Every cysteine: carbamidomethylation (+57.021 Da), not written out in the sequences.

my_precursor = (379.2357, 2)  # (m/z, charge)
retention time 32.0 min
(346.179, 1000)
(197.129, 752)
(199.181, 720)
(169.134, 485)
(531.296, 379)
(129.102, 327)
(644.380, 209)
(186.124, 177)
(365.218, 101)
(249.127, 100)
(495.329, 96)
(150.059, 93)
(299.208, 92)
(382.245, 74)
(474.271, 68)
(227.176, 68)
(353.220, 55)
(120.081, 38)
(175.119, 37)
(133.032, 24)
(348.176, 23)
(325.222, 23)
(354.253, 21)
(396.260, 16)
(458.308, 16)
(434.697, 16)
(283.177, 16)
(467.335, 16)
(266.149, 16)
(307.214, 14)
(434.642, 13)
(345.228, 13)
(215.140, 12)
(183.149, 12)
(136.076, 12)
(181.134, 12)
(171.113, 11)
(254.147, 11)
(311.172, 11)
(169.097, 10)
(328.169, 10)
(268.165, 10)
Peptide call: ILGKPVM 99%
PTMs: none
Elemental formula: C35H64N8O8S
Theoretical neutral mass: 756.4568 Da
Protein match: Guanidinoacetate N-methyltransferase (GAMT, Q14353)
Position in protein: 36-42
Observed mass: 756.457 Da
Explained peaks: 346.179 = y3, 197.129 = PV internal, 199.181 = a2, 169.134 = PV-CO internal, 531.296 = y5, 644.380 = y6, 186.124 = GK internal, 249.127 = y2, 150.059 = y1, 299.208 = LGK internal, 382.245 = GKPV internal, 474.271 = y4, 227.176 = b2, 325.222 = KPV internal, 396.260 = LGKP internal, 283.177 = GKP internal, 266.149 = y5^2, 171.113 = LG internal, 328.169 = y3-H2O

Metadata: The material is from Homo sapiens. Ions fragmented via HCD.